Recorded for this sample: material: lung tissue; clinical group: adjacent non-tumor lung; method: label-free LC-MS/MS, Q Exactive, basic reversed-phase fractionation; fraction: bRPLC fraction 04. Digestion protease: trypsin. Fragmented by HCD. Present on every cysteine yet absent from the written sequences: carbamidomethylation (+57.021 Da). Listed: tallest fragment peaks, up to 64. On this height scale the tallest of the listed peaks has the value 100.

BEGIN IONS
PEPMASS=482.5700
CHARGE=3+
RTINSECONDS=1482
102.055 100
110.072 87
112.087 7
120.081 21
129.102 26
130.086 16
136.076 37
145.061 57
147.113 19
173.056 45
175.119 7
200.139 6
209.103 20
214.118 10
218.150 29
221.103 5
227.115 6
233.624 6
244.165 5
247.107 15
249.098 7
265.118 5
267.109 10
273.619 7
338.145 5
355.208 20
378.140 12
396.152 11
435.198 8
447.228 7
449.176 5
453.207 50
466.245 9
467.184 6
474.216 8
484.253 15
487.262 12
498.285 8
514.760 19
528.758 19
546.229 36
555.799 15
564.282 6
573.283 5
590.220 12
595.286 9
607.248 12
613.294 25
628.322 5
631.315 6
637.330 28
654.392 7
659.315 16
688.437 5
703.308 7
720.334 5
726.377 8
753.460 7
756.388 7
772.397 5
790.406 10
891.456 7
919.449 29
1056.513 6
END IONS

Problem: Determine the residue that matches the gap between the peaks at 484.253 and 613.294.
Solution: A difference of 129.041 is observed; it matches glutamate (E), residue mass 129.043.

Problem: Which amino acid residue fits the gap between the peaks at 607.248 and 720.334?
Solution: Measured gap 113.086 versus residue mass 113.084: a match to leucine or isoleucine (L/I).

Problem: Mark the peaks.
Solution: {"E immonium": 102.06, "H immonium": 110.07, "R-NH3 immonium": 112.09, "y1-H2O": 129.10, "y1-NH3": 130.09, "Y immonium": 136.08, "a1": 145.06, "y1": 147.11, "b1": 173.06, "y2-H2O": 200.14, "internal HA": 209.10, "y2": 218.15, "y4-H2O++": 233.62, "internal EH-H2O": 249.10, "internal EH": 267.11, "internal EHA": 338.15, "y3": 355.21, "internal EEH-H2O": 378.14, "internal EEH": 396.15, "internal YDR": 435.20, "y4-H2O": 466.25, "y4": 484.25, "y8++": 498.29, "y9++": 555.80, "b4-NH3": 590.22, "y5-H2O": 595.29, "b4": 607.25, "y5": 613.29, "y10-H2O++": 628.32, "y10++": 637.33, "b5-NH3": 703.31, "b5": 720.33, "y6": 726.38}

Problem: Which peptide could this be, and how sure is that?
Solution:
#1 (+43.01)-EYDRLLEEHAK | 0.99